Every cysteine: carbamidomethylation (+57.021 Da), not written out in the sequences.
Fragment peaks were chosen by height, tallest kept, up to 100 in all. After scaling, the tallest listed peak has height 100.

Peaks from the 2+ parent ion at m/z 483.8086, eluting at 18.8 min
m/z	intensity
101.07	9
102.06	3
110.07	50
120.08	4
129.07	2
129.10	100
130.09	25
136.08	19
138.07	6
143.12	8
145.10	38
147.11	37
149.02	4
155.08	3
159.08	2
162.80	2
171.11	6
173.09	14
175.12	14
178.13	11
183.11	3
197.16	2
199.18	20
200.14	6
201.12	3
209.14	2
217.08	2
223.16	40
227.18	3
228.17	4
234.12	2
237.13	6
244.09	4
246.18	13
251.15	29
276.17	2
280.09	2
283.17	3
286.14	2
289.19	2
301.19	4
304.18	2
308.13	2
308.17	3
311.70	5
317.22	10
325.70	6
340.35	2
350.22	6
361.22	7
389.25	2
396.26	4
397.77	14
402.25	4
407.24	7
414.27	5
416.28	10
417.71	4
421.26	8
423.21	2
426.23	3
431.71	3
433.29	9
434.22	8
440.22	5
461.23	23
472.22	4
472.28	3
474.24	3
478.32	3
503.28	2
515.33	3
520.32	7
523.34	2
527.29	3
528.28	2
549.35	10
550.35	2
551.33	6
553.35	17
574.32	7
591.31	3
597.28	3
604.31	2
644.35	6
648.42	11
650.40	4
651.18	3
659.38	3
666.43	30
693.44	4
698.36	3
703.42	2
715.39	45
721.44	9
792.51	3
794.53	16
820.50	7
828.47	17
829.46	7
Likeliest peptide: TAKLHVAVK
Confidence: 99%
Not ruled out: n/a
PTMs: none | Chemical formula: C44H79N13O11 | Calculated monoisotopic mass: 965.6022 Da | Error: +0.5 ppm | Bonds covered: 8 of 8 | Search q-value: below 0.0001 | Measured neutral mass: 965.603 Da | Order taken from the database: none
Ions assigned: [(147.11, "y1"), (246.18, "y2"), (317.22, "y3"), (416.28, "y4"), (553.35, "y5"), (666.43, "y6"), (794.53, "y7"), (397.77, "y7(2+)"), (433.29, "y8(2+)"), (173.09, "b2"), (301.19, "b3"), (414.27, "b4"), (551.33, "b5"), (276.17, "b5(2+)"), (650.40, "b6"), (325.70, "b6(2+)"), (721.44, "b7"), (361.22, "b7(2+)"), (820.50, "b8"), (129.10, "y1-H2O"), (130.09, "y1-NH3"), (228.17, "y2-H2O"), (389.25, "y7-NH3(2+)"), (155.08, "b2-H2O"), (283.17, "b3-H2O"), (396.26, "b4-H2O"), (703.42, "b7-H2O"), (402.25, "b8-NH3(2+)"), (145.10, "a2"), (523.34, "a5"), (792.51, "a8"), (308.17, "int(HVA)"), (350.22, "int(LHV)"), (407.24, "int(HVAV)"), (421.26, "int(LHVA)"), (478.32, "int(KLHV)"), (110.07, "H immonium")]

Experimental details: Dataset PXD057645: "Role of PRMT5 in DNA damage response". The sample was prepared from Homo sapiens. Sample details: treatment: untreated. The proteins underwent trypsin digestion. The measurements used Orbitrap Exploris 240 as the mass spectrometer and HCD for fragmentation.